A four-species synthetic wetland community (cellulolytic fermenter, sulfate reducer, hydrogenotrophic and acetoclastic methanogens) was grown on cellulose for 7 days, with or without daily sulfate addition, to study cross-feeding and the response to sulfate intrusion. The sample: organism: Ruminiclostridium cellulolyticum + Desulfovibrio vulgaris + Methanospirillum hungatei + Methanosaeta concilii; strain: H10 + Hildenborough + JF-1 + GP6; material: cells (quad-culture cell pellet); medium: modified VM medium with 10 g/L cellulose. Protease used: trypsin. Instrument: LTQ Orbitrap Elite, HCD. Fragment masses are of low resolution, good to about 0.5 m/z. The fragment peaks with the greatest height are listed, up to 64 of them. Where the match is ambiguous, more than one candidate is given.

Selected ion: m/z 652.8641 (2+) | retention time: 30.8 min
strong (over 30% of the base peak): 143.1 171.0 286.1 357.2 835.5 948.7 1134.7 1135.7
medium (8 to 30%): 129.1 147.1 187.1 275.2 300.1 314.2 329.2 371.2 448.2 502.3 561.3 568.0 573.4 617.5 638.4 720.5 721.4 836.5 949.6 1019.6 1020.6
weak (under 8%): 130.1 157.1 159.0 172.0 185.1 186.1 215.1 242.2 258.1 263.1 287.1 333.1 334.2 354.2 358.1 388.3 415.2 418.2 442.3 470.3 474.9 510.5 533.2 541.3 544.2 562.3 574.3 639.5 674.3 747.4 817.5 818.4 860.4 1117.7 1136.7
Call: AVDAIDFANLKK [high, 99%]
Formula: C59H97N15O18
Monoisotopic mass: 1303.7136 Da
Precursor error: +0.0 ppm
Backbone bonds with an ion: 11 of 11
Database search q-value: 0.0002
Protein match: cellulase (Ccel_0286, B8I593)
Residues: 76-87
Ions assigned:
ion	m/z
y1	147.1
y2	275.2
y3	388.3
y4	502.3
y5	573.4
y6	720.5
y7	835.5
y7 2+	418.2
y8	948.7
y8 2+	474.9
y9	1019.6
y9 2+	510.5
y10	1134.7
y10 2+	568.0
y11 2+	617.5
b2	171.0
b3	286.1
b4	357.2
b5	470.3
y1-H2O	129.1
y3-NH3	371.2
y7-H2O	817.5
y7-NH3	818.4
y10-NH3	1117.7
a2	143.1
a4	329.2
a5	442.3
b4 isotope	358.1
y5 isotope	574.3
y6 isotope	721.4
y7 isotope	836.5
y8 isotope	949.6
y9 isotope	1020.6
y10 isotope	1135.7